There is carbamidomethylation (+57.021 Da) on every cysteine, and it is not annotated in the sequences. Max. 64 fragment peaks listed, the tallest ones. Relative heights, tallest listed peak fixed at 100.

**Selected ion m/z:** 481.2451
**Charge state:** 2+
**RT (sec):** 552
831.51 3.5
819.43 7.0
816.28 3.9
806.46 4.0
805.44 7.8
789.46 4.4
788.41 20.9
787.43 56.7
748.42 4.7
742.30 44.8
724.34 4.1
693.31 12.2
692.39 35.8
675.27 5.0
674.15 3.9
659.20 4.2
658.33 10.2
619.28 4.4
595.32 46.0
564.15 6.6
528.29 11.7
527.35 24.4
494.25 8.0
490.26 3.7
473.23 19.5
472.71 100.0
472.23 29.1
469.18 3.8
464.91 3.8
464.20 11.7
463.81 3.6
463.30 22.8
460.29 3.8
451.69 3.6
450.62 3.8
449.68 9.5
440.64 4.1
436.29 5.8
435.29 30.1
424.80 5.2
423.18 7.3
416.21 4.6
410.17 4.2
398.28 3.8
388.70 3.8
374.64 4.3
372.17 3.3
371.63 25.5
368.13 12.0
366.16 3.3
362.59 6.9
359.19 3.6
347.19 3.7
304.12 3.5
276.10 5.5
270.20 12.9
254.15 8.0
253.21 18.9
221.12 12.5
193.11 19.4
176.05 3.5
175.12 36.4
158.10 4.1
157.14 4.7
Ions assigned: parent-H2O 2+ at 472.71 | b6 at 787.43 | y1 at 175.12 | y5 at 692.39 | y3 at 435.29 | b4 at 527.35 | b6 M+1 at 788.41 | b2-NH3 at 253.21 | b2 at 270.20 | y5 M+1 at 693.31 | b5 at 658.33 | y3 M+1 at 436.29 | y6 2+ at 424.80 | y5-NH3 at 675.27 | y1-H2O at 157.14 | b5 M+1 at 659.20 | b3 at 398.28 | y6-NH3 at 831.51 | y2 at 304.12
Top candidate: IRQEMER
Chance of being right: 0.99
Modifications: none; Molecular formula: C38H68N14O13S; Monoisotopic mass: 960.4811 Da; Error: -5.7 ppm; Backbone bonds with an ion: 6 of 6; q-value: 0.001; Measured neutral mass: 960.476 Da; Order not fixed by the main ion series: none

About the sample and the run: Organism of origin: Prymnesium parvum. Digested with trypsin. Fragmentation: CID; instrument: Orbitrap Fusion. MS2 resolution: low (0.5 m/z tolerance).